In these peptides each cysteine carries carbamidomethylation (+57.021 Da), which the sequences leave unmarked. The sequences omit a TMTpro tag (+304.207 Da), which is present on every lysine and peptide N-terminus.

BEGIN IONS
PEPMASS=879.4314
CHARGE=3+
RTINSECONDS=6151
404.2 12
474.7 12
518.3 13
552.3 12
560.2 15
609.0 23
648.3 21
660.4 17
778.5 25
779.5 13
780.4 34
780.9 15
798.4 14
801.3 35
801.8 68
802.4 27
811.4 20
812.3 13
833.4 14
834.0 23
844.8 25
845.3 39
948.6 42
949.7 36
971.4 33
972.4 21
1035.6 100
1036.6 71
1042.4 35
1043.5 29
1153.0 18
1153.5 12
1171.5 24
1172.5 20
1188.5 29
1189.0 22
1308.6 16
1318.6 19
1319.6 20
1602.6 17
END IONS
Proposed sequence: LVFNVASPWFEACYDEAASR
Chance of being right: 99%
Runners-up: none close
Modified residues: only the fixed ones
Theoretical neutral mass: 2635.2702 Da
Precursor mass error: +0.8 ppm
Share of listed intensity explained: 67%
Bonds covered: 11 of 19
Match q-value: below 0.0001
Protein: SAM-dependent methyltransferase YafE (UbiE-like protein) (KY5_2793c, A0A291Q7W7)
Species: Streptomyces formicae
Fragment annotation:
* 404.2 = y4
* 518.3 = b7^2
* 648.3 = y6
* 778.5 = b4
* 779.5 = b4 M+1
* 798.4 = b11^2
* 801.8 = y13^2
* 811.4 = y7
* 812.3 = y7 M+1
* 833.4 = b12^2
* 845.3 = y14^2
* 948.6 = b6
* 971.4 = y8
* 972.4 = y8 M+1
* 1035.6 = b7
* 1036.6 = b7 M+1
* 1042.4 = y9
* 1043.5 = y9 M+1
* 1153.0 = b17^2
* 1153.5 = y10-H2O
* 1171.5 = y10
* 1172.5 = y10 M+1
* 1188.5 = b18^2
* 1318.6 = y11 or b9

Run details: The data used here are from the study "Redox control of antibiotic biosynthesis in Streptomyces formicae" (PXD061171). Source organism: Streptomyces formicae. Sample details: material: whole-cell biomass; medium: SFM agar; time: 5 days growth. Protease for the digest: trypsin. Instrument: Orbitrap Eclipse (fragmentation by CID). Fragment tolerance: 0.5 m/z.